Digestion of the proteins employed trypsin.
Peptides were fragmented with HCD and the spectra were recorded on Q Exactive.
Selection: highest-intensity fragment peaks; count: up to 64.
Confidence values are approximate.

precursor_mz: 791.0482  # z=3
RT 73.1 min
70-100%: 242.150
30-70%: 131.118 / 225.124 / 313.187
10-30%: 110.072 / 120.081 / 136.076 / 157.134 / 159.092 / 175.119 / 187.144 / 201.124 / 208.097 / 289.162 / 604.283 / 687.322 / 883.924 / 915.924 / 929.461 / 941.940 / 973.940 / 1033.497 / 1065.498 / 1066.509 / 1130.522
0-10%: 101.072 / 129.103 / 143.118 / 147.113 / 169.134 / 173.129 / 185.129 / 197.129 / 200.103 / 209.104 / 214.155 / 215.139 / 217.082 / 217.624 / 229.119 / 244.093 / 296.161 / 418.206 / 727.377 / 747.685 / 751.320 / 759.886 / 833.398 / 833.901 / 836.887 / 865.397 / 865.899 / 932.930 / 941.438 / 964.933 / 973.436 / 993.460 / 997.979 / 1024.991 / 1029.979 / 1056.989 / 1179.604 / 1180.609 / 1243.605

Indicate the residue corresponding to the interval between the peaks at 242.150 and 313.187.
The interval measures 71.037 and matches alanine (A), residue mass 71.037.

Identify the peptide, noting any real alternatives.
LQALDTGWNELHK[GG]M[Oxidation]WENR (prob. 99%)

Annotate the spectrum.
175.119 -> y1 | 289.162 -> y2 | 418.206 -> y3 | 604.283 -> y4 | 751.320 -> y5 | 993.460 -> y6 | 1130.522 -> y7 | 1243.605 -> y8 | 836.887 -> y11²⁺ | 865.397 -> y12²⁺ | 915.924 -> y13²⁺ | 973.436 -> y14²⁺ | 1029.979 -> y15²⁺ | 1065.498 -> y16²⁺ | 242.150 -> b2 | 313.187 -> b3 | 687.322 -> y5-CH4SO | 929.461 -> y6-CH4SO | 1179.604 -> y8-CH4SO | 833.398 -> y12-CH4SO²⁺ | 883.924 -> y13-CH4SO²⁺ | 941.438 -> y14-CH4SO²⁺ | 997.979 -> y15-CH4SO²⁺ | 1033.497 -> y16-CH4SO²⁺ | 1056.989 -> y16-NH3²⁺ | 225.124 -> b2-NH3 | 296.161 -> b3-NH3 | 214.155 -> a2 | 157.134 -> int AL-CO | 185.129 -> int AL | 200.103 -> int QA | 201.124 -> int LD-CO | 217.082 -> int DT | 229.119 -> int LD | 244.093 -> int NE | 101.072 -> immonium Q | 110.072 -> immonium H | 159.092 -> immonium W | 833.901 -> y12-CH4SO²⁺+i | 865.899 -> y12²⁺+i | 941.940 -> y14-CH4SO²⁺+i | 973.940 -> y14²⁺+i | 1180.609 -> y8-CH4SO+i

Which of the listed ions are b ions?
b2 and b3.

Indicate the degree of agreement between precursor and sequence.
A theoretical m/z of 791.0464 puts the error at +2.2 ppm.

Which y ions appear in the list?
y1, y2, y3, y4, y5, y6, y7, y8, y11, y12, y13, y14, y15 and y16.

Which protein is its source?
Spectrin beta chain, non-erythrocytic 1 (SPTBN1, Q01082), residues 1144 to 1161.